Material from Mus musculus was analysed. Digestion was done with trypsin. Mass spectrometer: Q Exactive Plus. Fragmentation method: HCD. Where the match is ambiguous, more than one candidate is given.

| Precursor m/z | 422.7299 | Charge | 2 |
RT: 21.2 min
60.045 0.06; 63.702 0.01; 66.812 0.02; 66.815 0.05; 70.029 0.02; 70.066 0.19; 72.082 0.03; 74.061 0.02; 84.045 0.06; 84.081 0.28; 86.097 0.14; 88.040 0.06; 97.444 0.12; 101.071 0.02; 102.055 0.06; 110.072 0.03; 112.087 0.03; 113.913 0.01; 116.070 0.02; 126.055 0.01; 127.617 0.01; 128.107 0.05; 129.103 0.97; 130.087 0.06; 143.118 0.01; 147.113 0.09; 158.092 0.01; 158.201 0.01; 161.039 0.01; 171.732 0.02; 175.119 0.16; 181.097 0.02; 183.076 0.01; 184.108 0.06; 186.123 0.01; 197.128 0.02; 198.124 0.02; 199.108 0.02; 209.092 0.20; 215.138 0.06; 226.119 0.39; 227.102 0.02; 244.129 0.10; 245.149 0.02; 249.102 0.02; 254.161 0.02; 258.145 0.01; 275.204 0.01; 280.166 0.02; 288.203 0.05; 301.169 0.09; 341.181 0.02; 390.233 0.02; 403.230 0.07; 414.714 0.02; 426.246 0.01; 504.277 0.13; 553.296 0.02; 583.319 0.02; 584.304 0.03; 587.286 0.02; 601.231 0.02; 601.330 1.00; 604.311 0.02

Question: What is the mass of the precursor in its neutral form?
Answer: Applying (m/z − 1.00728) × 2 yields 843.445 Da.

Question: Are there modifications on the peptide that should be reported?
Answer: The answer is no.

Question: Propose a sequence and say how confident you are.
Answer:
#1 DKPTVER - 85%

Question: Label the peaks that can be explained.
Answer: 175.119 = y1 | 403.230 = y3 | 504.277 = y4 | 601.330 = y5 | 301.169 = y5 2+ | 244.129 = b2 | 341.181 = b3 | 158.092 = y1-NH3 | 583.319 = y5-H2O | 584.304 = y5-NH3 | 226.119 = b2-H2O | 227.102 = b2-NH3 | 88.040 = a1 | 181.097 = int(PT-H2O) | 199.108 = int(PT) | 70.066 = immonium P | 72.082 = immonium V | 74.061 = immonium T | 84.045 = immonium E-H2O | 84.081 = immonium K-NH3 | 102.055 = immonium E | 112.087 = immonium R-NH3

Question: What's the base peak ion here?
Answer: The peak at m/z 601.330 belongs to y5, i.e. the last 5 residues (PTVER), charge 1+.

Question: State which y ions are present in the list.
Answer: y1, y3, y4 and y5.